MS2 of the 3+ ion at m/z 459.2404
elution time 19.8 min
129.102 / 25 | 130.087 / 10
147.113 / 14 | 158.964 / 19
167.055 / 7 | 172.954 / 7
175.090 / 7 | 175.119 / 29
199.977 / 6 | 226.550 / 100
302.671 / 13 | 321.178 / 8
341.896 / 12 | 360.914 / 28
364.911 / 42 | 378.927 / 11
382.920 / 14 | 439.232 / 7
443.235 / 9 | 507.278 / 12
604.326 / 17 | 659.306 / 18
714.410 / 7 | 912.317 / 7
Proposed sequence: GSDKAEALPSVSSK, probability 0.90
Modified residues: none
Calculated monoisotopic mass: 1374.6991 Da
Precursor mass error: +0.2 ppm
Bond coverage: 5 of 13
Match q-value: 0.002
Measured neutral mass: 1374.699 Da
Stretches of unproven order: G1-A7, S10-V11
Annotation: 147.113 [y1] | 321.178 [y3] | 507.278 [y5] | 604.326 [y6] | 302.671 [y6++] | 659.306 [b7] | 129.102 [y1-H2O] | 130.087 [y1-NH3]

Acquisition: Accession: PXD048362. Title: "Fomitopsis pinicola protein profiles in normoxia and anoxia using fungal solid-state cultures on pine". This one is from Fomitopsis pinicola. The digest was prepared with trypsin. The instrument was Orbitrap Exploris 480.